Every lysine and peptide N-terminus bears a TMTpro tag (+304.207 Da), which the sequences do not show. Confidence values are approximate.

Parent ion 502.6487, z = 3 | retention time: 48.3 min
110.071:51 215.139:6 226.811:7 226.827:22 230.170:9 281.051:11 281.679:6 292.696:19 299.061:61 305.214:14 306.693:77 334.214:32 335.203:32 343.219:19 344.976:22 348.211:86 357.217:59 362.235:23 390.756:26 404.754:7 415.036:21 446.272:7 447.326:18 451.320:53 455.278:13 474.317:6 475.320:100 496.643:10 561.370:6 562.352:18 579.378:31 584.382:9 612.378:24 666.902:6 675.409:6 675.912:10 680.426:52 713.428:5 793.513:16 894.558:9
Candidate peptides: {"GLHTLTQK": 0.99}
Modified residues: only the fixed ones
Chemical formula: C55[13C]14H118N14[15N]4O18
Error: +1.3 ppm
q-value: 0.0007
Species: Bdellovibrio bacteriovorus
Measured neutral mass: 1504.924 Da
Peaks accounted for: 110.071 immonium H, 215.139 int TL, 281.679 y(2)-NH3^2, 305.214 tag ion, 306.693 b(3)^2, 348.211 b(4)-H2O^2, 357.217 b(4)^2, 362.235 b(1), 404.754 b(5)-H2O^2, 447.326 a(2), 451.320 y(1), 455.278 b(6)-H2O^2, 475.320 b(2), 496.643 precursor-H2O^3, 561.370 y(2)-H2O, 562.352 y(2)-NH3, 579.378 y(2), 584.382 a(3), 612.378 b(3), 680.426 y(3), 713.428 b(4), 793.513 y(4), 894.558 y(5)

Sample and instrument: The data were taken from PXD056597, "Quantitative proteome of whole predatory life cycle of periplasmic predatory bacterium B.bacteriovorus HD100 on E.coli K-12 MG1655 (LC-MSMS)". Organism(s): Bdellovibrio bacteriovorus HD100. Recorded for this sample: strain: HD100 and K-12 MG1655; material: cell pellet; genotype: wild type; medium: Ca/HEPES buffer. Digestion enzyme: trypsin. For these measurements the instrument was Orbitrap Fusion Lumos.